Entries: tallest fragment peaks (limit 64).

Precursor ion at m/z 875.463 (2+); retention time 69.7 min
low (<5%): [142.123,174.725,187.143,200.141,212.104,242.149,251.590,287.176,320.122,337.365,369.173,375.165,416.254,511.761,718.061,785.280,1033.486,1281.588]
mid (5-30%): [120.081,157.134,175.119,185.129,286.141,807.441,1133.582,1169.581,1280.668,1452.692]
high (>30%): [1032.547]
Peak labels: 120.081 (immonium F) | 157.134 (a(2)) | 175.119 (y(1)) | 185.129 (b(2)) | 212.104 (PN internal) | 242.149 (LQ internal) | 286.141 (LGD internal) | 320.122 (GDF internal) | 375.165 (PNY internal) | 416.254 (y(3)) | 1032.547 (y(8)) | 1133.582 (y(9)) | 1280.668 (y(10)) | 1452.692 (y(12))
Proposed peptides:
1. LALGDFTPNYLELQR (99%)
Mods: none
Formula: C80H124N20O24
Calculated mass: 1748.9097 Da
Matched intensity: 82%
Protein: Methyl-accepting transducer domain-containing protein (HMPREF9195_00031, A0AA87NP90)
Observed mass: 1748.911 Da
Order not shown by the fragments: L1-A2, G4-D5, P8-E12, L13-Q14

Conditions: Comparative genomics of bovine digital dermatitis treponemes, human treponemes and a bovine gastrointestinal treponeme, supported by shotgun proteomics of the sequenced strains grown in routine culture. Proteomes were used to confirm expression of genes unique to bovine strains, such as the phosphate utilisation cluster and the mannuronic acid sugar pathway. The sample: material: cell pellet. Protein cleavage by trypsin. Recorded on Q Exactive.